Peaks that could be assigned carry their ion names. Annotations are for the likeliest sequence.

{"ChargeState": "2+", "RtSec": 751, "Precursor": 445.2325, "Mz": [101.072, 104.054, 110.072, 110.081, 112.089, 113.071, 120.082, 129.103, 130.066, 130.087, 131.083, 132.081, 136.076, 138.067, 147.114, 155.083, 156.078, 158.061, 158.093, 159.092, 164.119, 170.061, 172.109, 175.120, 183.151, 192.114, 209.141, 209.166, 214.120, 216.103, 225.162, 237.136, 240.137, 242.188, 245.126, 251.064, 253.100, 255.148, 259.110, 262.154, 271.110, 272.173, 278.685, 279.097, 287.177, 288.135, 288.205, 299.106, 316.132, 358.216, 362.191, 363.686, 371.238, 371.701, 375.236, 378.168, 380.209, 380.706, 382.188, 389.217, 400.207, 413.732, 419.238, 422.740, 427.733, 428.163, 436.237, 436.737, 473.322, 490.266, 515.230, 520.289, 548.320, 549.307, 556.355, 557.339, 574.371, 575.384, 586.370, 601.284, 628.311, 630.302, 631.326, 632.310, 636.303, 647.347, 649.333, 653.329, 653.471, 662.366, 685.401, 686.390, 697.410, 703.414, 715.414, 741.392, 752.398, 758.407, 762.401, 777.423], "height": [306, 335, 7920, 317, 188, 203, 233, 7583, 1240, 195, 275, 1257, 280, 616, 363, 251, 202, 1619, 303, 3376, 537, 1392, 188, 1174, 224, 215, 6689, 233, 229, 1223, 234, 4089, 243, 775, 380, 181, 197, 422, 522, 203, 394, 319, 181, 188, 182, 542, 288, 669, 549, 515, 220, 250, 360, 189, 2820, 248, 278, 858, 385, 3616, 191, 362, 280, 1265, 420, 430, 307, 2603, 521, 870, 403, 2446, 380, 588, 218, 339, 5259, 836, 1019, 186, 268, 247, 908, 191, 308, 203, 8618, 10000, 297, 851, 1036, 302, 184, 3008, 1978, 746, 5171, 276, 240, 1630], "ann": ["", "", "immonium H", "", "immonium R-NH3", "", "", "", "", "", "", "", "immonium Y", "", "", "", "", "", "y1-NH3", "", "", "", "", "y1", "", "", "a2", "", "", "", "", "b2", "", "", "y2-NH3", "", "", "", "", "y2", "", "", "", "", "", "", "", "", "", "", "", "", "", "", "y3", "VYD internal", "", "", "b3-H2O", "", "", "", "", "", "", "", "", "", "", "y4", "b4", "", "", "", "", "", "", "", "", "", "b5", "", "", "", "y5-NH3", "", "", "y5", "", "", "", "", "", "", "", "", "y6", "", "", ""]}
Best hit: HVYDLSR
Confidence in the match: firm, 99%
Modified residues: none
Intensity explained: 36%
Source protein: 1,4-alpha-glucan branching enzyme (SAMN02745219_00624, A0A1M6CBA7)
Location: 561-567
Precursor neutral mass: 888.450 Da
Order taken from the database: none

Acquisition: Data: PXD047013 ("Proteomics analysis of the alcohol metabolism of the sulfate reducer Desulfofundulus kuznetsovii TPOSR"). The analysed material came from Desulfofundulus sp. TPOSR. Sample details: strain: TPOSR (DSM 110707); genome: GCF_011393055.1; material: cells; treatment: methanol (20 mM) as electron donor; time: mid-exponential phase. The enzyme used for digestion was trypsin. The spectra come from Orbitrap Exploris 480, and fragmentation was by HCD.